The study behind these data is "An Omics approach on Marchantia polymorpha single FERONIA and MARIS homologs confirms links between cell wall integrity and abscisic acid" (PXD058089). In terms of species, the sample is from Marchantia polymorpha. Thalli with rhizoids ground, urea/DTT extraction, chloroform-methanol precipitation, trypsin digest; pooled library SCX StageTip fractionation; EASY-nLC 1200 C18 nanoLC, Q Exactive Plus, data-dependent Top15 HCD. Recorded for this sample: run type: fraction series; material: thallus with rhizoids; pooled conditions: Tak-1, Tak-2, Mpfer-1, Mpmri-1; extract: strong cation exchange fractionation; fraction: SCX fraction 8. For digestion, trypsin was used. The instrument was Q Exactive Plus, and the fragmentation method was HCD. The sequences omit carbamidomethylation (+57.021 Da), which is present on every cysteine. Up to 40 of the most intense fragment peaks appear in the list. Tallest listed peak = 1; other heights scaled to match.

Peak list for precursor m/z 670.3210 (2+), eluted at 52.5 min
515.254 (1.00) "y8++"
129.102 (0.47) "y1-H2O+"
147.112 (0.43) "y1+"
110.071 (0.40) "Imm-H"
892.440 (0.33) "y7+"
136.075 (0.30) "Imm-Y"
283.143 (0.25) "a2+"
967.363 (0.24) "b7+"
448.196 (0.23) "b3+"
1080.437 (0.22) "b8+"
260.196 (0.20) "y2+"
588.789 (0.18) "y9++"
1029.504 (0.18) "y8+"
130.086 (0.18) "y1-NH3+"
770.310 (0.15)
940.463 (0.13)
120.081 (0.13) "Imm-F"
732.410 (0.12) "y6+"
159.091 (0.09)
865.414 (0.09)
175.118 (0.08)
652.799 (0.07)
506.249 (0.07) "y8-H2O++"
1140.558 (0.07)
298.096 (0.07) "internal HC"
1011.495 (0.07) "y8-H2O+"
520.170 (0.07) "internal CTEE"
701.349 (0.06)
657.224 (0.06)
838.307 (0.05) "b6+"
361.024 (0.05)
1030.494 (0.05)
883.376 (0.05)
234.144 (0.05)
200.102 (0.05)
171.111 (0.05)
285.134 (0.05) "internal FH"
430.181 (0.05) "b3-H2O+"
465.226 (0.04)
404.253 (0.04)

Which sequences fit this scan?
YFHCTEEILK
Probability: 99%
Other possibilities: n/a

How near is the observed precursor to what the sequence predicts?
The mass error is -0.3 ppm, as the calculated m/z is 670.3212.

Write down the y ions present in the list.
y1, y2, y6, y7, y8 and y9.

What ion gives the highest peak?
m/z: 515.254 | Ion: y8++ | Description: the last 8 residues (HCTEEILK), charge 2+

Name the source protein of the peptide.
Chalcone synthase (AXG93_2668s1020, A0A176VBF6), residues 70 to 79; it is shared, with other genes numbering 5.